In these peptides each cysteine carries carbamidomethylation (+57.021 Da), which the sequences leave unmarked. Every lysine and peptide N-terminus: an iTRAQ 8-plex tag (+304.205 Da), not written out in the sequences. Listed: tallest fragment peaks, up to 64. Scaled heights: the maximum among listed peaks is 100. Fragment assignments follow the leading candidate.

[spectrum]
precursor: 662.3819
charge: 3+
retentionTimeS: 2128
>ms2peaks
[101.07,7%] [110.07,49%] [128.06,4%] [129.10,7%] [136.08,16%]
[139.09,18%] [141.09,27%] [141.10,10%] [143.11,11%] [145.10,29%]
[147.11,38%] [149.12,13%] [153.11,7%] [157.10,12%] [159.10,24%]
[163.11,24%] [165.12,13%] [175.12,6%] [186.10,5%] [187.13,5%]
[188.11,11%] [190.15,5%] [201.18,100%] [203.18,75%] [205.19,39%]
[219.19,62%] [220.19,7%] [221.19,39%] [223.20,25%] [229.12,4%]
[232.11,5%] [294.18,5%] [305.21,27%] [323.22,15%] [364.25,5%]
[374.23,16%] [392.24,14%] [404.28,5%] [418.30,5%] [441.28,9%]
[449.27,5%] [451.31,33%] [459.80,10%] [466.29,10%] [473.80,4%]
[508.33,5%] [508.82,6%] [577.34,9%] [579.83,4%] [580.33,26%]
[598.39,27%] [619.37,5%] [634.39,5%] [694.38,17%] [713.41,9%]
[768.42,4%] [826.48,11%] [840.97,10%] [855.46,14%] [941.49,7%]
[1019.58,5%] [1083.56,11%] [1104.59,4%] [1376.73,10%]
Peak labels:
136.08,immonium Y
305.21,whole tag
364.25,a1
392.24,b1
441.28,b3²⁺
449.27,b2
451.31,y1
580.33,b5²⁺
598.39,y2
694.38,b7²⁺
713.41,y3
826.48,y4
1104.59,y6
Leading candidate: SGKYDLDFK
Posterior probability: 0.99
Close rivals: nothing close
Elemental formula: C70[13C]21H145N20[15N]3O25; Intensity explained: 19%; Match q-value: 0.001; Measured neutral mass: 1984.124 Da

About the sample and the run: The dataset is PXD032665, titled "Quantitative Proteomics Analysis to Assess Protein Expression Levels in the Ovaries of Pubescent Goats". The biological material was derived from Capra hircus. Recorded for this sample: strain: Anhui white goat; material: ovary; itraq mix: prepubertal and pubertal ovaries. Peptides were produced with trypsin as the protease. Acquisition instrument: Q Exactive HF.